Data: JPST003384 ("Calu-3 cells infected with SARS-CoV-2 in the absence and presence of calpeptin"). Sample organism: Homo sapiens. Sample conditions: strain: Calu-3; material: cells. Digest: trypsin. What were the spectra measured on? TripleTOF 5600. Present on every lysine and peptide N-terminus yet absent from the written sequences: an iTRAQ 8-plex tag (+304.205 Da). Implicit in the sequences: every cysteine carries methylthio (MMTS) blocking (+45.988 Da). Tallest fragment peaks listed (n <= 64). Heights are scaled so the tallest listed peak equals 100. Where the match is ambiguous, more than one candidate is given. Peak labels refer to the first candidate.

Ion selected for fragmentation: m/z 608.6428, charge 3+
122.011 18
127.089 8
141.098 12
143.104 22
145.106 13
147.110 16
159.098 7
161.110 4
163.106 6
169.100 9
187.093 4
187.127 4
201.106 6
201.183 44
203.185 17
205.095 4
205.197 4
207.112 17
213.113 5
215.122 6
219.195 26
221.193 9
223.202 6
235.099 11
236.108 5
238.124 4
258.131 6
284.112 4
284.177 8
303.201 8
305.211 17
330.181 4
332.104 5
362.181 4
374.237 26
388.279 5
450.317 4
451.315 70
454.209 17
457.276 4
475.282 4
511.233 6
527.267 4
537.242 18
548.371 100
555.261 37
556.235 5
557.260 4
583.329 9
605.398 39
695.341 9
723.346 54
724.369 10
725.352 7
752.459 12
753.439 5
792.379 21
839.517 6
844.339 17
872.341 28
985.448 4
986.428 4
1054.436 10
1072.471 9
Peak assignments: y1+ at 451.32, y2+ at 548.37, y3+ at 605.40, y3++ at 303.20, y4+ at 752.46, b1+ at 454.21, b2+ at 555.26, b4+ at 723.35, b5+ at 872.34, b7+ at 1072.47, b2-H2O+ at 537.24, b7-H2O+ at 1054.44, a2+ at 527.27, int FG at 205.10, intact tag at 305.21
Top candidate: CTPACISFGPK - 99%
PTMs: only the fixed ones
Formula: C65[13C]14H130N18[15N]2O20S4
Error: +0.1 ppm
Protein: Heat shock 70 kDa protein 4 (HSPA4, P34932)
Residues whose order the peaks leave open: P3-A4, I6-S7